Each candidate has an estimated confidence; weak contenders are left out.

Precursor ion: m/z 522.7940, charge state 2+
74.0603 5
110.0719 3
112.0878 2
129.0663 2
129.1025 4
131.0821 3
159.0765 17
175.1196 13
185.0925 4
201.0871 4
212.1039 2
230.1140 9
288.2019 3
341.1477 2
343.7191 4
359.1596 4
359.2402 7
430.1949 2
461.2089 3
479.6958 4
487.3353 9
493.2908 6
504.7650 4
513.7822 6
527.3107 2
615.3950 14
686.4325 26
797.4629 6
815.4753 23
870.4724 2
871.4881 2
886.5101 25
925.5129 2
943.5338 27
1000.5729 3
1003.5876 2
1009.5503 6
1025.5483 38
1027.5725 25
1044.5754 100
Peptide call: TGAEAQKALR
Match probability: 99%
Modifications: none | Theoretical neutral mass: 1043.5724 Da | Mass error: +1.0 ppm | Cleavages seen: 9 of 9 | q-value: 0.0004 | Species: Homo sapiens
Peak annotations: a1 at 74.0603, immonium R-NH3 at 112.0878, int(GA) at 129.0663, a2 at 131.0821, b2 at 159.0765, y1 at 175.1196, int(AE) at 201.0871, b3-H2O at 212.1039, b3 at 230.1140, y2 at 288.2019, b4-H2O at 341.1477, y6²⁺ at 343.7191, b4 at 359.1596, y3 at 359.2402, b5 at 430.1949, y4 at 487.3353, y5 at 615.3950, y6 at 686.4325, y7-H2O at 797.4629, y7 at 815.4753, b9 at 870.4724, y8 at 886.5101, y9-H2O at 925.5129, y9 at 943.5338, p at 1044.5754

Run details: The sample was obtained from Homo sapiens. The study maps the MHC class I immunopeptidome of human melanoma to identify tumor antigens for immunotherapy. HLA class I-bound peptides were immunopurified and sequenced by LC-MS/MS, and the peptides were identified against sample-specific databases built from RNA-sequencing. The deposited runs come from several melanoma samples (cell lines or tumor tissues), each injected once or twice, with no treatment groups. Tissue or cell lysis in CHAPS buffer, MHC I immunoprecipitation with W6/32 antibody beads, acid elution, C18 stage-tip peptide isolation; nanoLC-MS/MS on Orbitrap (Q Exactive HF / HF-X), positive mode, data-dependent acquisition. Sample details: extract: MHC class I immunoprecipitated peptides. These peptides were analyzed without prior protease digestion.